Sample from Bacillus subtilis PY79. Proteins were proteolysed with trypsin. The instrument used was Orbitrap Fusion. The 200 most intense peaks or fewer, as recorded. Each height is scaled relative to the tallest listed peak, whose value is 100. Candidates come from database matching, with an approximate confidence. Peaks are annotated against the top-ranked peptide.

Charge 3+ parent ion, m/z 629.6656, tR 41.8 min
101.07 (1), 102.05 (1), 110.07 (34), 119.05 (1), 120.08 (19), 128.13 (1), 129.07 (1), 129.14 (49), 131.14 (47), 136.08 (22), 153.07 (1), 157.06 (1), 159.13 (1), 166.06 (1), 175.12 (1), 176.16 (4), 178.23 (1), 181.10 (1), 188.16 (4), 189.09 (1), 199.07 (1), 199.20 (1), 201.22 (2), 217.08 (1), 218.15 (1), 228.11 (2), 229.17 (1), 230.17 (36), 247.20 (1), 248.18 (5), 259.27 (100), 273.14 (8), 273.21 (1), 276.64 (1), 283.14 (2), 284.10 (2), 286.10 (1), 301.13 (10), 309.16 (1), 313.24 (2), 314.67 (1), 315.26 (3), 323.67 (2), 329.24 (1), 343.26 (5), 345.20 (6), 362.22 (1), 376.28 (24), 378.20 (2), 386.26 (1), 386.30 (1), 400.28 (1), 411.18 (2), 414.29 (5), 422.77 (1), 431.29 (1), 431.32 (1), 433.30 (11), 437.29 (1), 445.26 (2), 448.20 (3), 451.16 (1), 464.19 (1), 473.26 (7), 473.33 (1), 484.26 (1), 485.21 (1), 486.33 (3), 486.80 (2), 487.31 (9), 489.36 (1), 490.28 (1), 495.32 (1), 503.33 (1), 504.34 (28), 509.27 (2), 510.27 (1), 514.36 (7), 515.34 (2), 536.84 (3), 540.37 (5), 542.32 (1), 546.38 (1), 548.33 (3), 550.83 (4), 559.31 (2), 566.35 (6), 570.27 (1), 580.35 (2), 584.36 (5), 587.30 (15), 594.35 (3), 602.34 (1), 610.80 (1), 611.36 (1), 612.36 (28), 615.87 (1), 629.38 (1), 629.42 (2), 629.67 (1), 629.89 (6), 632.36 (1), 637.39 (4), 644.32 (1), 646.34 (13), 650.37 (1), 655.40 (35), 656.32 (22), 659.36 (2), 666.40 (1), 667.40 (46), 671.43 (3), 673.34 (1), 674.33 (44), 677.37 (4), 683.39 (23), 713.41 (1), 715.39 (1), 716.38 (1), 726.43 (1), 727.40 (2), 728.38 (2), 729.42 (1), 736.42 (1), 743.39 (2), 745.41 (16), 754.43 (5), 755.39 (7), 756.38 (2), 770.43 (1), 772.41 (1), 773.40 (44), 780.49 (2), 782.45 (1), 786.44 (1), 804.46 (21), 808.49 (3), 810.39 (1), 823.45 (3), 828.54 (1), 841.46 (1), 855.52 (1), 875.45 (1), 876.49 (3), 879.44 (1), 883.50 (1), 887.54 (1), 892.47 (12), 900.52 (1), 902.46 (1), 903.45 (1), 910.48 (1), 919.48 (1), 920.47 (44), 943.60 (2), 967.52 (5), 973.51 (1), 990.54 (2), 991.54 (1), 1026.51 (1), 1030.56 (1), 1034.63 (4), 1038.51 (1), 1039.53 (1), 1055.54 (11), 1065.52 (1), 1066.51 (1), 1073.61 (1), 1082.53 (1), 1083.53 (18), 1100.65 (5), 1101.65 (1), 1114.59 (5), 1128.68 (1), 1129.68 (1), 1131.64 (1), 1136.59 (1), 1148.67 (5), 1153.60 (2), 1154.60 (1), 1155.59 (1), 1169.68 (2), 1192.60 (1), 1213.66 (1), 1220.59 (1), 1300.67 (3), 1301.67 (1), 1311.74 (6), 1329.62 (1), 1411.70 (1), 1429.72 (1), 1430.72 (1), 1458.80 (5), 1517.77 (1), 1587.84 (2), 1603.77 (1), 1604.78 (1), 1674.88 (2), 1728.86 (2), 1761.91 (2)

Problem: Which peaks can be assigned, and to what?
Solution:
Q immonium: 101.07
H immonium: 110.07
F immonium: 120.08
reporter: 128.13
reporter: 129.14
reporter: 131.14
Y immonium: 136.08
intact tag: 230.17
internal YH-CO: 273.14
internal YH: 301.13
b1: 345.20
y1: 376.28
a2: 445.26
internal FYH: 448.20
internal YHY: 464.19
b2: 473.26
y5++: 484.26
y2-H2O: 486.33
y2-NH3: 487.31
y2: 504.34
a3: 559.31
b3-NH3: 570.27
b3: 587.30
b8++: 610.80
prec+++: 629.67
a4: 646.34
y3-NH3: 650.37
b4-H2O: 656.32
y3: 667.40
b4: 674.33
a5: 745.41
b5-H2O: 755.39
b5-NH3: 756.38
b5: 773.40
y4: 804.46
a6: 892.47
b6-H2O: 902.46
b6-NH3: 903.45
b6: 920.47
y5: 967.52
a7: 1055.54
b7-H2O: 1065.52
b7-NH3: 1066.51
b7: 1083.53
y6: 1114.59
a8: 1192.60
y7: 1213.66
b8: 1220.59

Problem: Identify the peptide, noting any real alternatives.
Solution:
#1 (tmt)-DQNSVFYHYQK(tmt)	secure

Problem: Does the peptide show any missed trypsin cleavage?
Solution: No, none.

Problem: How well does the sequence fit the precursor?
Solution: The computed m/z is 629.6649; the error is therefore +1.1 ppm.

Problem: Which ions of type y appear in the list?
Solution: y1, y2, y3, y4, y5, y6 and y7.